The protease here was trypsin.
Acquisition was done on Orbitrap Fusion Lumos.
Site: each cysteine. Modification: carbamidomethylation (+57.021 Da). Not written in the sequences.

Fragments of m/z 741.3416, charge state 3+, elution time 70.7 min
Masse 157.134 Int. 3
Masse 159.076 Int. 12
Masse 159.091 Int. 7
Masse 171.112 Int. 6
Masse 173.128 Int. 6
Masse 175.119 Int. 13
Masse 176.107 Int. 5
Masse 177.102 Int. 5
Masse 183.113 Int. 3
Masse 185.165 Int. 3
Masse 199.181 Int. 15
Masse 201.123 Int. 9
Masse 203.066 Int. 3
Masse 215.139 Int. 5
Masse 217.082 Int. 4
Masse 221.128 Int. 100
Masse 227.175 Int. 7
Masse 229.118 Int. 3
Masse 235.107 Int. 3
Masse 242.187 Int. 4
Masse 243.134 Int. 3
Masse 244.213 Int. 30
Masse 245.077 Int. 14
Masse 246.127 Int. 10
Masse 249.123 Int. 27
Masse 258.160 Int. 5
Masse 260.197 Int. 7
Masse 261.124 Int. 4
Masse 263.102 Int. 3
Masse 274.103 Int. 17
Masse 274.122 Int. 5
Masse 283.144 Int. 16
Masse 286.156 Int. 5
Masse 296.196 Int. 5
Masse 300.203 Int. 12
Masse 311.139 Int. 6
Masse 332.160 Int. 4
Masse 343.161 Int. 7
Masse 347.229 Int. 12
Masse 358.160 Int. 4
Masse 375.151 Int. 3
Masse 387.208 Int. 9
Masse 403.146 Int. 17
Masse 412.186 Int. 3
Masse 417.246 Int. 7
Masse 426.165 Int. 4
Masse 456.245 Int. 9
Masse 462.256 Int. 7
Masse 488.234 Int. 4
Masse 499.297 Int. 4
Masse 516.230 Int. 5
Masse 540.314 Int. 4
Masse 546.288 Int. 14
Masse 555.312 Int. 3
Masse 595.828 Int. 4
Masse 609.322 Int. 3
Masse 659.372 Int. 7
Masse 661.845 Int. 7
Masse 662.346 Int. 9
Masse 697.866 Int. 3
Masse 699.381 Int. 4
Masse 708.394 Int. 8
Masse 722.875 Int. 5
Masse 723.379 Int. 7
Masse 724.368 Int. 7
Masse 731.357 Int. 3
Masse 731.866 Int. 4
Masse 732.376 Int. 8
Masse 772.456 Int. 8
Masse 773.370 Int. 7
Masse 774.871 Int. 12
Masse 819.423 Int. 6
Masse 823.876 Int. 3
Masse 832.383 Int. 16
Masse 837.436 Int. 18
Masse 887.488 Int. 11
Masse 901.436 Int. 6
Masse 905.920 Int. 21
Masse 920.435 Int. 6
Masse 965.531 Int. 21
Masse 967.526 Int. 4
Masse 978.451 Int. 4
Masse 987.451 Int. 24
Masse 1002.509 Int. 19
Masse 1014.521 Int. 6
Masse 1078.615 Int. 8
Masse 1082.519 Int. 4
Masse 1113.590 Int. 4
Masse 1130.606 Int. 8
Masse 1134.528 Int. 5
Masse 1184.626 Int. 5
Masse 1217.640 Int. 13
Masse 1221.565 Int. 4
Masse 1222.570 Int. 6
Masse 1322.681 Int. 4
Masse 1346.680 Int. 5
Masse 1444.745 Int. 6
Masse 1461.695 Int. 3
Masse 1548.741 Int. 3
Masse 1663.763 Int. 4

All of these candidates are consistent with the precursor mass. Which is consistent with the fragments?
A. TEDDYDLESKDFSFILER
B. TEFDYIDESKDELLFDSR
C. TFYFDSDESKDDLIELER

Pick C, TFYFDSDESKDDLIELER. b and y ion matches: 3 for A, 1 for B and 21 for C.

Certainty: near certain
Assigned peaks:
221.128 a2
249.123 b2
987.451 y16²⁺
905.920 y15²⁺
1002.509 y8
832.383 y14²⁺
546.288 y4
1217.640 y10
175.119 y1
774.871 y13²⁺
887.488 y7
772.456 y6
1130.606 y9
659.372 y5
417.246 y3
1346.680 y11
1663.763 y14
426.165 YFD internal
978.451 y16-H2O²⁺
731.357 y12²⁺
609.322 y10²⁺
412.186 b3
1548.741 y13
823.876 y14-NH3²⁺
1461.695 y12